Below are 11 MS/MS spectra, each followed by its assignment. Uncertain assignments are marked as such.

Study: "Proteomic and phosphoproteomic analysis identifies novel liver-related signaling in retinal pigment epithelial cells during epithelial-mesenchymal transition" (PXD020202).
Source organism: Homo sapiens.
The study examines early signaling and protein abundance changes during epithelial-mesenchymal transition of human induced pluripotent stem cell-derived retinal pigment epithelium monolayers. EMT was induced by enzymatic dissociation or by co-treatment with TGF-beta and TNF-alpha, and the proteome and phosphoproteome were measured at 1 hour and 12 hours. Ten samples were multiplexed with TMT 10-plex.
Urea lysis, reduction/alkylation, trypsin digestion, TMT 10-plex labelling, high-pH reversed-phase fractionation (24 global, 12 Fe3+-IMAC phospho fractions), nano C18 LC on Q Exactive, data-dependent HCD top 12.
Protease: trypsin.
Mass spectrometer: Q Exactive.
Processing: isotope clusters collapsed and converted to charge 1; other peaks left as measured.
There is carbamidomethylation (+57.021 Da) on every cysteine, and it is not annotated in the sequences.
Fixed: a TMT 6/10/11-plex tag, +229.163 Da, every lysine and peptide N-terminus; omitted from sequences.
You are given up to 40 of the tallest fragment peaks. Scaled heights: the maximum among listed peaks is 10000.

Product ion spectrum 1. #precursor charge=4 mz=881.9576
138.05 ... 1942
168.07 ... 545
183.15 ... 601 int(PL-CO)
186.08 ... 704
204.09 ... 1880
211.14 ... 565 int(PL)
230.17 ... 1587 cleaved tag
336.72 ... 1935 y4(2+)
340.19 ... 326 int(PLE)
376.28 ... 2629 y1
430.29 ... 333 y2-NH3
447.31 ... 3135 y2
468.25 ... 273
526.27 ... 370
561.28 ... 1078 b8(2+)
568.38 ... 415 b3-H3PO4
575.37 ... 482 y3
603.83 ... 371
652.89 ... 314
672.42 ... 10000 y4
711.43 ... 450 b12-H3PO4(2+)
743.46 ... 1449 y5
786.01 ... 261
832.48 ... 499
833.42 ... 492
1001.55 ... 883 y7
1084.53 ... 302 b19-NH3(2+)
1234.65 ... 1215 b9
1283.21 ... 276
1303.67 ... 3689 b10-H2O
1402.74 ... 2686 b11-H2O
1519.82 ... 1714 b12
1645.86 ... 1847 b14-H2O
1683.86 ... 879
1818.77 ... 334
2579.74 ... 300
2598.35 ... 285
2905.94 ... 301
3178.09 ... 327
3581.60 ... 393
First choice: RLS[Phospho]AQGQAISVVGSLSSM[Oxidation]SPLEEEAPQAK
Conf.: good
Could also be: nothing close
Measured neutral mass: 3523.801 Da

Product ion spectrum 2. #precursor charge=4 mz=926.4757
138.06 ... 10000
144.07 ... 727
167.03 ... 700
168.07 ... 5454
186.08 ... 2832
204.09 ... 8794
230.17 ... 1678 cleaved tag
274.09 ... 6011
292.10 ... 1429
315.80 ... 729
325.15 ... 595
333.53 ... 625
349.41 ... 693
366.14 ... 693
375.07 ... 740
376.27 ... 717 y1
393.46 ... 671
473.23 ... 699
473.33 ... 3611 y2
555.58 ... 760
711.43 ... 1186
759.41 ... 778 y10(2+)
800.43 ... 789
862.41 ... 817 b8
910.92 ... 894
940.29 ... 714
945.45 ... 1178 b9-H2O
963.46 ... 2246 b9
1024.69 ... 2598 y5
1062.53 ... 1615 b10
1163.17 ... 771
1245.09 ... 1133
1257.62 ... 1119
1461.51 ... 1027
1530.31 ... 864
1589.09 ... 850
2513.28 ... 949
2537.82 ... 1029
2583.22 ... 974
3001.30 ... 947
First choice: AESSSGGGTVPSSAGILEQGPSPGDGS[Phospho]PPKPK
Conf.: tentative
Could also be: nothing close
Measured neutral mass: 3701.874 Da

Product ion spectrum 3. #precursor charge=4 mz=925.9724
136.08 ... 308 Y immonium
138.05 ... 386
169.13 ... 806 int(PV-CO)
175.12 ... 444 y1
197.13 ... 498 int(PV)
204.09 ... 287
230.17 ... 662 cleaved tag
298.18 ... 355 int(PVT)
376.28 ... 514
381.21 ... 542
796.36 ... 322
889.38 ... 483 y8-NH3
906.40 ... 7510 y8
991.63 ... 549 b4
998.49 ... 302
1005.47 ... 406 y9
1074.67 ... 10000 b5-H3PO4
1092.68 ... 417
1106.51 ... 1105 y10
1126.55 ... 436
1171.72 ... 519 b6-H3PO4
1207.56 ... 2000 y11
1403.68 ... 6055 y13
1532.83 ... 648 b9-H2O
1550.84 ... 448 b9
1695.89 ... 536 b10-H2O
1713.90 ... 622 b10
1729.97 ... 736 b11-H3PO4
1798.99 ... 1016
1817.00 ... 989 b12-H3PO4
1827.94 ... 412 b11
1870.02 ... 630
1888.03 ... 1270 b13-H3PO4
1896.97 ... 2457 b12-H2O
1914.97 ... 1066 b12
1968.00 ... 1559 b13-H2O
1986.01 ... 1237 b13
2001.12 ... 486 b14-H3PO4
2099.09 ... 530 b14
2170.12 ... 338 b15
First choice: LQYKT[Phospho]PPPSYNSALAQPVTTVPSMGETER
Conf.: fair
Could also be: LQYKTPPPS[Phospho]YNSALAQPVTTVPSMGETER (speculative)
These differ only in where the modification sits.
Measured neutral mass: 3699.860 Da

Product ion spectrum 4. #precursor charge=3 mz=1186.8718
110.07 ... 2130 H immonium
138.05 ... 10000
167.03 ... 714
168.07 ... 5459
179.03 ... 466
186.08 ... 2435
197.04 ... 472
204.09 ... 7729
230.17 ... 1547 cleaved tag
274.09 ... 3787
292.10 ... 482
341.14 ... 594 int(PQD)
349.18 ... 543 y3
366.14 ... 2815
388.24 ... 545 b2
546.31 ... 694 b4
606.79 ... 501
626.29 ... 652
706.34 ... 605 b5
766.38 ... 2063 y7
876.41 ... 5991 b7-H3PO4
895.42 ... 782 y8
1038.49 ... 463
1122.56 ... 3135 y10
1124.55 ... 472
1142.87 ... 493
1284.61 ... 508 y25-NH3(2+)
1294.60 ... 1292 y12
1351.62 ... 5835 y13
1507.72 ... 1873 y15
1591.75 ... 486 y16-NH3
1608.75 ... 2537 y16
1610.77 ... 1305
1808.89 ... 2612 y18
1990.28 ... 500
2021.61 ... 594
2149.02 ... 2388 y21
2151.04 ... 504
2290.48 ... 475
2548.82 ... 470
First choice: SASACST[Phospho]PTHTPQDSLTGVGGDVQEAFAQSSR
Conf.: tentative
Could also be: SASACS[Phospho]TPTHTPQDSLTGVGGDVQEAFAQSSR (speculative); SASACSTPTHT[Phospho]PQDSLTGVGGDVQEAFAQSSR (speculative)
These differ only in where the modification sits.
Measured neutral mass: 3557.594 Da

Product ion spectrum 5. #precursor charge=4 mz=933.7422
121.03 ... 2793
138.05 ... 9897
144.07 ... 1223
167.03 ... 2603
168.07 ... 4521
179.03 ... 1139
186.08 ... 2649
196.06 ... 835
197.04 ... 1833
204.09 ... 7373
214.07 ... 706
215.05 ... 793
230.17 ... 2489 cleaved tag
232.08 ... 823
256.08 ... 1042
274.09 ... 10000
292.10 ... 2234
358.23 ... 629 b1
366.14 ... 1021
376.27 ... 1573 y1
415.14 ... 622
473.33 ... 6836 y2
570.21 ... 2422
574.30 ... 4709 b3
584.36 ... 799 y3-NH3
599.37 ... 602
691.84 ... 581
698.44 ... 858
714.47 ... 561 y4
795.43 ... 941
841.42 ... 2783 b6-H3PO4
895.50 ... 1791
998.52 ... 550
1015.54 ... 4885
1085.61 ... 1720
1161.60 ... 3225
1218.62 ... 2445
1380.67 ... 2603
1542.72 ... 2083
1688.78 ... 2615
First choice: QTDPST[Phospho]PQQESSKPLGGIQPSSQTIQPK
Conf.: speculative
Could also be: QTDPS[Phospho]TPQQESSKPLGGIQPSSQTIQPK (speculative); QTDPSTPQQESSKPLGGIQPSSQT[Phospho]IQPK (speculative)
These differ only in where the modification sits.
Measured neutral mass: 3730.940 Da

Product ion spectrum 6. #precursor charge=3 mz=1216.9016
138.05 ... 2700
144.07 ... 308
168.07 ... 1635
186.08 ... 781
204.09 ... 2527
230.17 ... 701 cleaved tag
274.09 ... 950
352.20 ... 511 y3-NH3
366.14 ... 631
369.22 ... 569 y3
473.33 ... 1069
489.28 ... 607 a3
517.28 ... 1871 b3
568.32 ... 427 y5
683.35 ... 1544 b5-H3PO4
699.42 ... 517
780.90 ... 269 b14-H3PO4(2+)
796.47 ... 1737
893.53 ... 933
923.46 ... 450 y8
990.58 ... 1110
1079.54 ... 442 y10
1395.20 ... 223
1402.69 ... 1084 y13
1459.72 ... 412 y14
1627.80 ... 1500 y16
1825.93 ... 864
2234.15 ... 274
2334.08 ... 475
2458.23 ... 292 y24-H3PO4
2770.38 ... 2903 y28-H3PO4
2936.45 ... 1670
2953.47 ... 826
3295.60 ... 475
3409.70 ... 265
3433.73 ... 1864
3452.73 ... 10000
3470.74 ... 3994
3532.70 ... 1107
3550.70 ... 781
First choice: GTEPS[Phospho]PGGTPQPSRPVS[Phospho]PAGPPEGVPEEAQPPR
Conf.: fair
Could also be: GTEPSPGGT[Phospho]PQPSRPVS[Phospho]PAGPPEGVPEEAQPPR (speculative)
These differ only in where the modification sits.
Measured neutral mass: 3647.683 Da

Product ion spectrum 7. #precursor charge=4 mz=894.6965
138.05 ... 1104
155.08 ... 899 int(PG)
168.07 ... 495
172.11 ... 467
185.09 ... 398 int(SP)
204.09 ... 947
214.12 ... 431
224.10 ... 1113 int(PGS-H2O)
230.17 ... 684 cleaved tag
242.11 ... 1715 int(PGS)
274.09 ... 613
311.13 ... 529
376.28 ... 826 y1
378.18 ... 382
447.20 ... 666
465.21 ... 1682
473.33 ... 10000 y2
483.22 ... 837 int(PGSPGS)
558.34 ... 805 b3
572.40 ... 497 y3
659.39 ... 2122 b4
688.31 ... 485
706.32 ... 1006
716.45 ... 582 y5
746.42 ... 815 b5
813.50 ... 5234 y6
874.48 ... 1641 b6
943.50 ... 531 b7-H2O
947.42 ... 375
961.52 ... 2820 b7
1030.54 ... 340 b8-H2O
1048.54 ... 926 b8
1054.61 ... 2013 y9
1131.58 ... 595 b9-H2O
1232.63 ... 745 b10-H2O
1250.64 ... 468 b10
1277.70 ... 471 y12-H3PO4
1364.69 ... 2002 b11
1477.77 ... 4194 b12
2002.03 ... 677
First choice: TNLTSQSSTTNLPGSPGSPGSPGS[Phospho]PGSPGSVPK
Conf.: tentative
Could also be: TNLTSQSSTTNLPGSPGSPGS[Phospho]PGSPGSPGSVPK (speculative); TNLTSQSSTTNLPGS[Phospho]PGSPGSPGSPGSPGSVPK (speculative); TNLTSQSSTTNLPGSPGS[Phospho]PGSPGSPGSPGSVPK (speculative)
These differ only in where the modification sits.
Measured neutral mass: 3574.757 Da

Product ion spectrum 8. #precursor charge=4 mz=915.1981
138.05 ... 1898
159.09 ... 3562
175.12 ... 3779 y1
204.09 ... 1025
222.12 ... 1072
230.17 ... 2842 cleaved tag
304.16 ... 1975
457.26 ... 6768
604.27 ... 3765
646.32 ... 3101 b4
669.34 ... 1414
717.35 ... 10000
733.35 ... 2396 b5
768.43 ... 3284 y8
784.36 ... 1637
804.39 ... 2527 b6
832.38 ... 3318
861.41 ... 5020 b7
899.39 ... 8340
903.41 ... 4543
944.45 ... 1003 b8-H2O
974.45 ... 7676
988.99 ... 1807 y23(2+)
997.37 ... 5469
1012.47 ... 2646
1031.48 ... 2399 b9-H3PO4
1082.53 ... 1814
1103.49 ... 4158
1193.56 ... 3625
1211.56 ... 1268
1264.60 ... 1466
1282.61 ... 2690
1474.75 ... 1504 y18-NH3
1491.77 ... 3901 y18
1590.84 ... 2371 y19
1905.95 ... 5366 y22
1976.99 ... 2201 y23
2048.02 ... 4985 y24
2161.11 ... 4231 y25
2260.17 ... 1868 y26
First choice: DSVDSAGTS[Phospho]PTAVLAAGEEVGAGGGPGGGRPGAGTPLR
Conf.: fair
Could also be: DSVDSAGT[Phospho]SPTAVLAAGEEVGAGGGPGGGRPGAGTPLR (speculative)
These differ only in where the modification sits.
Measured neutral mass: 3656.763 Da

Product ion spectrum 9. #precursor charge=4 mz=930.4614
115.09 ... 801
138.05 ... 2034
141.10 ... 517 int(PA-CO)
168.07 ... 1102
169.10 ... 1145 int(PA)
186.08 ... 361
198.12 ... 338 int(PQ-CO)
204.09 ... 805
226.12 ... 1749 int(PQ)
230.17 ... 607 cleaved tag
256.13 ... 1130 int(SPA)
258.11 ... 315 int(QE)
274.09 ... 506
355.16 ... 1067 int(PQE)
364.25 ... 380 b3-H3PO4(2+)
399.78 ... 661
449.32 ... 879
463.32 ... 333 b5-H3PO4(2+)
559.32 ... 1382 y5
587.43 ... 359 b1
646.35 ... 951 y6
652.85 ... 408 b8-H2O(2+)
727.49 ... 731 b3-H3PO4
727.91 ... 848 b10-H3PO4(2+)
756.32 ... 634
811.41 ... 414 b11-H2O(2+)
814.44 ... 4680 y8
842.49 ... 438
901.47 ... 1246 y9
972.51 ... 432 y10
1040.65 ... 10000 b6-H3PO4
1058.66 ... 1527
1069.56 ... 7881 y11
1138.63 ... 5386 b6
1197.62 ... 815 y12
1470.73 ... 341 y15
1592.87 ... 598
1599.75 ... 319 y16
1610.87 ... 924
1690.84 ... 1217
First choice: KAS[Phospho]VVDPSTESSPAPQEGSEQPASPASPLSSR
Conf.: good
Could also be: nothing close
Measured neutral mass: 3717.816 Da

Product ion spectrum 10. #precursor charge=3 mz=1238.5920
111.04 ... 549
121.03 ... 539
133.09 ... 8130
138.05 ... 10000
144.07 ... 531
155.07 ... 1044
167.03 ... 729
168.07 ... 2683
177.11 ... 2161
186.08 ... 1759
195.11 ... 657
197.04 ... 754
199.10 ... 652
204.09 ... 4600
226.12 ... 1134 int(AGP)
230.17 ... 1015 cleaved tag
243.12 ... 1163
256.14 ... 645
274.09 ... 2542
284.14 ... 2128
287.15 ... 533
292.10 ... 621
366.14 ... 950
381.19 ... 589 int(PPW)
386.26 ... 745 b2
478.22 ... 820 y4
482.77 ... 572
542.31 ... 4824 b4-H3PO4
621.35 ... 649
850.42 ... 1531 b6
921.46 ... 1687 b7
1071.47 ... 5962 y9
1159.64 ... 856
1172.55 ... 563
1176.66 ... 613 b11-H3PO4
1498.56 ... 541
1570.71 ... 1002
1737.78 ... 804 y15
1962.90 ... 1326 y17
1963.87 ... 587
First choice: GVSS[Phospho]PIAGPAQPPPWPQPAPWSQPAFYDSSER
Conf.: fair
Could also be: GVS[Phospho]SPIAGPAQPPPWPQPAPWSQPAFYDSSER (speculative)
These differ only in where the modification sits.
Measured neutral mass: 3712.754 Da

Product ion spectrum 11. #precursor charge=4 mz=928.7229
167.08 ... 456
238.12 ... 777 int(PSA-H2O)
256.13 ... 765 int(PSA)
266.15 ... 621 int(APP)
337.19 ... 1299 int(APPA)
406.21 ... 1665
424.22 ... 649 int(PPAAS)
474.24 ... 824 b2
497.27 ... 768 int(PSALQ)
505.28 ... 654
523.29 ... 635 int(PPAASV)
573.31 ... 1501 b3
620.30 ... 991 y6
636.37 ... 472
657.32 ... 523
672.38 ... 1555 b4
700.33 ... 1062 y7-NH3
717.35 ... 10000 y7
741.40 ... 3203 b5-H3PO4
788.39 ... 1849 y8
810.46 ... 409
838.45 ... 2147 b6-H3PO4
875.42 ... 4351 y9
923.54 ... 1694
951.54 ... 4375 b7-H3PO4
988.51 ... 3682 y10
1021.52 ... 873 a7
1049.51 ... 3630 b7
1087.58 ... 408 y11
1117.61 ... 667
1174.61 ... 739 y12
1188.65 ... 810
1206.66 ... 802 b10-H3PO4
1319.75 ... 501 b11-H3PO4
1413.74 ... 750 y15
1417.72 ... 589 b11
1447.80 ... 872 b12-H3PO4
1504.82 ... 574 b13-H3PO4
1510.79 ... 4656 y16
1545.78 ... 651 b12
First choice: DEVVS[Phospho]PLPSALQGPSGSLSAPPAASVISAPPSSSSR
Conf.: firm
Could also be: nothing close
Measured neutral mass: 3710.862 Da